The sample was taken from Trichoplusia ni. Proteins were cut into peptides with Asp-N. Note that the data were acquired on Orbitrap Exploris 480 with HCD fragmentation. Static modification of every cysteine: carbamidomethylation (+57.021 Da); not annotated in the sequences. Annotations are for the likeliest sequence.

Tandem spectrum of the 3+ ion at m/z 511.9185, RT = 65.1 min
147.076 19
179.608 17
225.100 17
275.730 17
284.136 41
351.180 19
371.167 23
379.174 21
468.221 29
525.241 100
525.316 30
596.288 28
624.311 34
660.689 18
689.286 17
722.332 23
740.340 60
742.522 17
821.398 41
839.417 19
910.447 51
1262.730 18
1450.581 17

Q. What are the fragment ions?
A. y1 at 147.076, y2 at 284.136, y3 at 371.167, y4 at 468.221, y5 at 525.241, y6 at 624.311, b5 at 596.288, b7 at 740.340, b8 at 839.417, b9 at 910.447, b7-H2O at 722.332, b8-H2O at 821.398, int(SH) at 225.100, int(GPSH) at 379.174

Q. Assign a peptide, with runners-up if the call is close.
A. DVLHMGSVAVGPSHQ (0.99)

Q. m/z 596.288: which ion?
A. The ion b5 gives the peak at m/z 596.288; it corresponds to the first 5 residues (DVLHM), charge 1+.